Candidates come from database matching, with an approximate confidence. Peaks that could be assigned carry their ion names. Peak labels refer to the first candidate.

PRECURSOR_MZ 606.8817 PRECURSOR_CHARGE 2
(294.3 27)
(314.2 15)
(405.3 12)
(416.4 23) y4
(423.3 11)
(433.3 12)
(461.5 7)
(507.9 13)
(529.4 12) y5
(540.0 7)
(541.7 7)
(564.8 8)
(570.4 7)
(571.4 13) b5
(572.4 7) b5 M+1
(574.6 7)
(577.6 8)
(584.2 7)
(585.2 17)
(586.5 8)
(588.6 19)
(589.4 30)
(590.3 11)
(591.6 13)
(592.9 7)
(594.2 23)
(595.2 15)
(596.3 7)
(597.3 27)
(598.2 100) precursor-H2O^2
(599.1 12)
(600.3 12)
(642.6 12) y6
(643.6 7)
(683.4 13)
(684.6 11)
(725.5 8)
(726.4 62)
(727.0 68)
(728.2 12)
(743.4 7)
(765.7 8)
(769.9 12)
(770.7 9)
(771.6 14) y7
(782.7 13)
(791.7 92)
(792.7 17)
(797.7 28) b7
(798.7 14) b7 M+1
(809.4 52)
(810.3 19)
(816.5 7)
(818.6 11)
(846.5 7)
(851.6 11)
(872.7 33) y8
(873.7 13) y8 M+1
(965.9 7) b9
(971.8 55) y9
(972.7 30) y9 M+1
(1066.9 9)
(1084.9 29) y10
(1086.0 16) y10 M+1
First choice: KIVTEILPATK - 99%
Molecular formula: C56H101N13O16
Error: -0.1 ppm
Share of listed intensity explained: 34%
Backbone bonds with an ion: 8 of 10
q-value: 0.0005
Stretches of unproven order: P8-A9, T10-K11

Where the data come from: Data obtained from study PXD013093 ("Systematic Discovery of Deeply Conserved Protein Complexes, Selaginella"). The sample was obtained from Selaginella moellendorffii. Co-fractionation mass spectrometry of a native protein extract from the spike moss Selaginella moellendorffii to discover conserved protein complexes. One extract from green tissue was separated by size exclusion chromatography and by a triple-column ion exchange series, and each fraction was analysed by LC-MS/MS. The sample: run type: fraction series; material: green tissue; extract: native protein extract, size exclusion chromatography; fraction: SEC fraction 23. Proteolysis: trypsin. Tandem mass spectra were obtained on Orbitrap Fusion Lumos. Fragments were measured at unit resolution, so match them within 0.5 m/z.